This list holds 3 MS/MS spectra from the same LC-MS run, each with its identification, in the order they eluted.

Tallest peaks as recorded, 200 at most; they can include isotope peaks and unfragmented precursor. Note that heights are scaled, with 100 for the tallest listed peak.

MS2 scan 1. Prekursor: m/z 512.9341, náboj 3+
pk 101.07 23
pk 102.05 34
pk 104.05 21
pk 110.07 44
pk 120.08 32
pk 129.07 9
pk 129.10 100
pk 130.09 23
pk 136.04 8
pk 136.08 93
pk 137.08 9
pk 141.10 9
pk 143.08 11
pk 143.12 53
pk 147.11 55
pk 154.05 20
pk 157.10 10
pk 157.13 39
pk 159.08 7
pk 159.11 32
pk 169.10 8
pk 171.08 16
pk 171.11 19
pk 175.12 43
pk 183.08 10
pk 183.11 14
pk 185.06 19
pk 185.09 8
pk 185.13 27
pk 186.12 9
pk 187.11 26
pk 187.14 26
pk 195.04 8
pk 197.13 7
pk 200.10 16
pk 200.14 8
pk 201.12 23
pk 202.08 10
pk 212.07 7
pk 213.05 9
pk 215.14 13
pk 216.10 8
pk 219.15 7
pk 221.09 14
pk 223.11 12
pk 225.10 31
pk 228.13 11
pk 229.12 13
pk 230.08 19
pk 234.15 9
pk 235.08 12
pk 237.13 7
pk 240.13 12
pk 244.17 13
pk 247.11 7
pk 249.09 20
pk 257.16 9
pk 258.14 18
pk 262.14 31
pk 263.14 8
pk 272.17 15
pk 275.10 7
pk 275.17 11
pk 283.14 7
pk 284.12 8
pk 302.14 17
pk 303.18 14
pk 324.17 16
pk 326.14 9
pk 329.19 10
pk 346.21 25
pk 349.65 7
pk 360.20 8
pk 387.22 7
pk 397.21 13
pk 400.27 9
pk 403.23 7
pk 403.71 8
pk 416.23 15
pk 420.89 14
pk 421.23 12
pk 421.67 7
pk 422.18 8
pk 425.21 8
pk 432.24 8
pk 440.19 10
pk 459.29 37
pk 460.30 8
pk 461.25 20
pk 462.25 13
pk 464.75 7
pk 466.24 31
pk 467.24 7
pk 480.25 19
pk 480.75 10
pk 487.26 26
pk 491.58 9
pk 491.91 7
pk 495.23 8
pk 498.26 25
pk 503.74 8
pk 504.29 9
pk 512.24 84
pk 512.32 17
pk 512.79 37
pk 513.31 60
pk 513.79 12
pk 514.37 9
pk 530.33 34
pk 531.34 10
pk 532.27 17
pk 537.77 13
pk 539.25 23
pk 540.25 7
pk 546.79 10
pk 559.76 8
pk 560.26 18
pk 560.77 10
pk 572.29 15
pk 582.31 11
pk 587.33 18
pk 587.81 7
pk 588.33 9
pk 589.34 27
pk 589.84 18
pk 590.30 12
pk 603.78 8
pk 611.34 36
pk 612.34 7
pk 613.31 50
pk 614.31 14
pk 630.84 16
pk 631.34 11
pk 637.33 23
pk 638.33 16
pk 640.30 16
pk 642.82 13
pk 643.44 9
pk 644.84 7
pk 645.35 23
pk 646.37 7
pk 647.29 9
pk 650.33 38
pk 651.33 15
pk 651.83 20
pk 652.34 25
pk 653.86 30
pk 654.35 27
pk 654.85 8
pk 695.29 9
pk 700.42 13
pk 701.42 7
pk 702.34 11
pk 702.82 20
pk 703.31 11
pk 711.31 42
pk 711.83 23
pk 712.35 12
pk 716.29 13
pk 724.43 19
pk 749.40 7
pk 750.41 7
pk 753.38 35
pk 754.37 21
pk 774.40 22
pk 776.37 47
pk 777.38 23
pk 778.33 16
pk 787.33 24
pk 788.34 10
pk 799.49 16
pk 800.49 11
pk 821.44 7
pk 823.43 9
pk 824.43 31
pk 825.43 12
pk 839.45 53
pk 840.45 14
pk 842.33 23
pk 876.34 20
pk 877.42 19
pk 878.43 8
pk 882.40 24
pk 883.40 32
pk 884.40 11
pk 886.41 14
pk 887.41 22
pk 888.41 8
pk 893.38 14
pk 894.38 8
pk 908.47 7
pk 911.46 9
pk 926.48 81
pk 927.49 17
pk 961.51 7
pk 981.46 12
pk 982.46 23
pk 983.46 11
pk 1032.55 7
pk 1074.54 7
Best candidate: DNETRYNLALAQK via the M+1 peak (confidence 99%)
Residues the ladder does not order: D1-N2, T4-N7
Fragment ions:
101.07 → immonium Q
102.05 → immonium E
129.10 → y1-H2O
130.09 → y1-NH3
136.08 → immonium Y
137.08 → immonium Y 13C
147.11 → y1
202.08 → a2
212.07 → b2-H2O
213.05 → b2-NH3
230.08 → b2
257.16 → y2-H2O
258.14 → y2-NH3
275.17 → y2
346.21 → y3
459.29 → y4
460.30 → y4 13C
503.74 → b8^2+
530.33 → y5
531.34 → y5 13C
539.25 → b9^2+
589.34 → y10^2+
589.84 → y10^2+ 13C
645.35 → y11-NH3^2+
653.86 → y11^2+
876.34 → b7-NH3
893.38 → b7
894.38 → b7 13C

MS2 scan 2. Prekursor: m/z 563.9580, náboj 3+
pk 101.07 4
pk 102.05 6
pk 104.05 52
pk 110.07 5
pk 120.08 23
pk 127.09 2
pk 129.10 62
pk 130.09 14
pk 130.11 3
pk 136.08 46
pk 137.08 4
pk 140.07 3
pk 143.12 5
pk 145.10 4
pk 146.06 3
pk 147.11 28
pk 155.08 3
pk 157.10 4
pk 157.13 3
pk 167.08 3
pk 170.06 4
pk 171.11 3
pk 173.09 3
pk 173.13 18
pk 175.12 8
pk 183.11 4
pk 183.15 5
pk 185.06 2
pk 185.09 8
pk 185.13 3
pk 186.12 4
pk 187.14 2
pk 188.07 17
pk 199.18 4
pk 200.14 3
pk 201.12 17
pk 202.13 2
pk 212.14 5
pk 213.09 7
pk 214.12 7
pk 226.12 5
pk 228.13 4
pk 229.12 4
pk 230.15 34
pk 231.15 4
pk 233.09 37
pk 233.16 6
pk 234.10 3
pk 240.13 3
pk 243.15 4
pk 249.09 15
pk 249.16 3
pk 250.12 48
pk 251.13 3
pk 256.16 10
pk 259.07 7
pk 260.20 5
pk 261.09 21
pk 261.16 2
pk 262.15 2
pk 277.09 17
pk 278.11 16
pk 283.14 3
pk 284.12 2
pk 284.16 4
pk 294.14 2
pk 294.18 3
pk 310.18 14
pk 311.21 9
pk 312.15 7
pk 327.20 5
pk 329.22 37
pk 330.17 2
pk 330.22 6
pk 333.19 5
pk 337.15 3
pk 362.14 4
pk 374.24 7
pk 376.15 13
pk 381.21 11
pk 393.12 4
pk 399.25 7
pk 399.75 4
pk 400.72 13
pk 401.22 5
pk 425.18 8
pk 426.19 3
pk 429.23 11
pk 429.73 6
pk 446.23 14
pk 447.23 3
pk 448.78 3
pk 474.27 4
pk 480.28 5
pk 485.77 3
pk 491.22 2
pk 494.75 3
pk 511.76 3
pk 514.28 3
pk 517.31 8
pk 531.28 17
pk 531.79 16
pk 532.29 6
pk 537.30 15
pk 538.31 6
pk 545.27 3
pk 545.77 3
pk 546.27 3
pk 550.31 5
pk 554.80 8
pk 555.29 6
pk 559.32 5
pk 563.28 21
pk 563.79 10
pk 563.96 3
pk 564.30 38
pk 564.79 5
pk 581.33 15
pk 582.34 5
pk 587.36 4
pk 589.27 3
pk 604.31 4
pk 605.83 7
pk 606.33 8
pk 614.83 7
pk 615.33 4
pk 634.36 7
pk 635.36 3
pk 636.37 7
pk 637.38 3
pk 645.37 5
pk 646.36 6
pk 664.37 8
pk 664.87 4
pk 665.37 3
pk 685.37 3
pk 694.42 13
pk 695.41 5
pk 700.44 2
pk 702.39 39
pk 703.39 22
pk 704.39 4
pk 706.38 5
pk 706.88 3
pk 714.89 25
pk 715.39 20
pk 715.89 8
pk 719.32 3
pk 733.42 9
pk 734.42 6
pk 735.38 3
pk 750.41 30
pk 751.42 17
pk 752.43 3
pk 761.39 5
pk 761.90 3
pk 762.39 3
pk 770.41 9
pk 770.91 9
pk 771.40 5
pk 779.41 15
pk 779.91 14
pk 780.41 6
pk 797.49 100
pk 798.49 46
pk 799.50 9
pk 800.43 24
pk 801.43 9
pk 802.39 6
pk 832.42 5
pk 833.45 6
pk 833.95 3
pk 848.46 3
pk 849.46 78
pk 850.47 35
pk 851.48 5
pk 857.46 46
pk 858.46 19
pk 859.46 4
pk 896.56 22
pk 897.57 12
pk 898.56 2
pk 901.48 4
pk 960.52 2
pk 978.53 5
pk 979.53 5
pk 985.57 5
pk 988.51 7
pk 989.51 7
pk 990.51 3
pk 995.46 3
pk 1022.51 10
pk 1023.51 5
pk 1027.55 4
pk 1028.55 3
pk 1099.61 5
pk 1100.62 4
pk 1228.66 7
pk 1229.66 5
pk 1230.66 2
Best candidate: METVENKYITVAYK via the M+1 peak (confidence 99%)
Residues the ladder does not order: K7-Y8
Fragment ions:
102.05 → immonium E
104.05 → immonium M
129.10 → y1-H2O
130.09 → y1-NH3
130.11 → y1-H2O 13C
136.08 → immonium Y
137.08 → immonium Y 13C
147.11 → y1
233.09 → a2
234.10 → a2 13C
261.09 → b2
310.18 → y2
312.15 → int ETV-H2O
330.17 → int ETV
362.14 → b3
381.21 → y3
480.28 → y4
550.31 → y9^2+
581.33 → y5
582.34 → y5 13C
605.83 → y10-H2O^2+
606.33 → y10-H2O^2+ 13C
614.83 → y10^2+
615.33 → y10^2+ 13C
664.37 → y11^2+
664.87 → y11^2+ 13C
665.37 → y11^2+ 13C2
694.42 → y6
695.41 → y6 13C
706.38 → y12-NH3^2+
706.88 → y12-NH3^2+ 13C
714.89 → y12^2+
715.39 → y12^2+ 13C
715.89 → y12^2+ 13C2
770.41 → y13-H2O^2+
770.91 → y13-H2O^2+ 13C
771.40 → y13-H2O^2+ 13C2
779.41 → y13^2+
779.91 → y13^2+ 13C
780.41 → y13^2+ 13C2
985.57 → y8
995.46 → b8
1099.61 → y9
1100.62 → y9 13C
1228.66 → y10
1229.66 → y10 13C
1230.66 → y10 13C2

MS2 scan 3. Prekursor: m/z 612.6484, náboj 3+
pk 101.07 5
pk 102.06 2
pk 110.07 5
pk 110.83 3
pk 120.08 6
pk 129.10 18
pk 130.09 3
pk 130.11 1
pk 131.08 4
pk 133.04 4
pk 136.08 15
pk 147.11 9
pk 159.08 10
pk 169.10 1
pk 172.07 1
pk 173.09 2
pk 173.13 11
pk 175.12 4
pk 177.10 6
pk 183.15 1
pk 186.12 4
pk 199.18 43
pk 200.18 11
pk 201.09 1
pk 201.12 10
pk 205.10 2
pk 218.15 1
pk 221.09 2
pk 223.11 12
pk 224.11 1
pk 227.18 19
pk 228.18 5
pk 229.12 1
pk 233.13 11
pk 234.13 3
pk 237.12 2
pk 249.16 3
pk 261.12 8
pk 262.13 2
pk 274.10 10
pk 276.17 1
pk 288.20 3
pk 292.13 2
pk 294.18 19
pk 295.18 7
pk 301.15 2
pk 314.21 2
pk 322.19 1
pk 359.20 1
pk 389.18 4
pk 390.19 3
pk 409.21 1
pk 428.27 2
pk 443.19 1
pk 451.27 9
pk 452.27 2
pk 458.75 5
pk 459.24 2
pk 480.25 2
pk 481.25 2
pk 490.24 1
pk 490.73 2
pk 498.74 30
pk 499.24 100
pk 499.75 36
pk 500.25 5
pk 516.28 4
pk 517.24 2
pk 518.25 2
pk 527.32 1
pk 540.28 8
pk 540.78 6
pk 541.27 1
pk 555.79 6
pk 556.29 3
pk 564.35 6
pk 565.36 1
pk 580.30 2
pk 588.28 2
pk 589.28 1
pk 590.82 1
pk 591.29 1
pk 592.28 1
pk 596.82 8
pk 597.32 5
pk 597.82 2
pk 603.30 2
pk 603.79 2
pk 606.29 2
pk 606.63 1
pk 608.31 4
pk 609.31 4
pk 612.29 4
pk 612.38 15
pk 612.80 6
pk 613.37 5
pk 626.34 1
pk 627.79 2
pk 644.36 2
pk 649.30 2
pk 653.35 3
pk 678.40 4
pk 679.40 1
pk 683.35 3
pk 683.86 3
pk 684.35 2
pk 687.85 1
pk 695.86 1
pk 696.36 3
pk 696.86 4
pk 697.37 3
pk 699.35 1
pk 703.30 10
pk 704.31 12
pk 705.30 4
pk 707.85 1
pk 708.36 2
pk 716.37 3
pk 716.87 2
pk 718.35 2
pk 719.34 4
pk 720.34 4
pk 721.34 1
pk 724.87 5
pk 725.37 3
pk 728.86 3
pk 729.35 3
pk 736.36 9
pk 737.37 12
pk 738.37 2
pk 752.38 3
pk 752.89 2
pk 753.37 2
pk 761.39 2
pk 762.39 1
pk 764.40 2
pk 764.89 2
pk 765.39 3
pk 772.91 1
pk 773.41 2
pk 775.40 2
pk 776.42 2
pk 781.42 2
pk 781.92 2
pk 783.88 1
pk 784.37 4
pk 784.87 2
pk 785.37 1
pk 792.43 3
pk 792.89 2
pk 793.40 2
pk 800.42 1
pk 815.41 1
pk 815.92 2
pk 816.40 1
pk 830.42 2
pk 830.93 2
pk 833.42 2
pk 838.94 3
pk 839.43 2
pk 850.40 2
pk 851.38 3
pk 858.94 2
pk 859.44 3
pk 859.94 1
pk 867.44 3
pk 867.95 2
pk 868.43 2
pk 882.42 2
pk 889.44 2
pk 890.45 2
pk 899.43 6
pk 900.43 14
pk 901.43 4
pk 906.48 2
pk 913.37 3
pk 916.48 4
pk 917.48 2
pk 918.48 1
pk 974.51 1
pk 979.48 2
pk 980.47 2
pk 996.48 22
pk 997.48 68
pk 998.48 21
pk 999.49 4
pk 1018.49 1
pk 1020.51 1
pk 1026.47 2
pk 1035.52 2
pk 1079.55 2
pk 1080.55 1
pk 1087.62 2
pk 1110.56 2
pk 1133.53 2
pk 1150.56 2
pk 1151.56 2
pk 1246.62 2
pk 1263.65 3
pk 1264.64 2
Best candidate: TGDLGKLDENNNLYIR via the M+1 peak (confidence 90%)
Residues the ladder does not order: none
Fragment ions:
102.06 → immonium E
131.08 → a2
136.08 → immonium Y
159.08 → b2
175.12 → y1
274.10 → b3
288.20 → y2
451.27 → y3
452.27 → y3 13C
564.35 → y4
565.36 → y4 13C
627.79 → b12-NH3^2+
678.40 → y5
679.40 → y5 13C
687.85 → y11-NH3^2+
696.36 → y11^2+
696.86 → y11^2+ 13C
716.37 → y12-NH3^2+
716.87 → y12-NH3^2+ 13C
724.87 → y12^2+
725.37 → y12^2+ 13C
772.91 → y13-NH3^2+
773.41 → y13-NH3^2+ 13C
775.40 → y6-NH3
781.42 → y13^2+
781.92 → y13^2+ 13C
792.43 → y6
800.42 → b8
830.42 → y14-NH3^2+
830.93 → y14-NH3^2+ 13C
838.94 → y14^2+
839.43 → y14^2+ 13C
858.94 → y15-NH3^2+
859.44 → y15-NH3^2+ 13C
859.94 → y15-NH3^2+ 13C2
867.44 → y15^2+
867.95 → y15^2+ 13C
889.44 → y7-NH3
890.45 → y7-NH3 13C
906.48 → y7
1018.49 → y8-NH3
1026.47 → b10-NH3
1035.52 → y8
1133.53 → y9-NH3
1150.56 → y9
1151.56 → y9 13C
1246.62 → y10-NH3
1263.65 → y10

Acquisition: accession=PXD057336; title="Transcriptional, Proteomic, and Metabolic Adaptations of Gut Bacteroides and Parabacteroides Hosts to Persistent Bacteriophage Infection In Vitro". Pellets and lyophilized supernatants were lysed in SDS/TEAB, reduced with DTT, alkylated with IAA and trypsin-digested on S-Trap columns. 1D nanoLC-MS/MS ran on a 75 cm C18 column with a 140 min gradient on an Orbitrap Exploris 480, top-15 DDA. Digestion was done with trypsin. The instrument in this experiment was Orbitrap Exploris 480; ions were fragmented by HCD.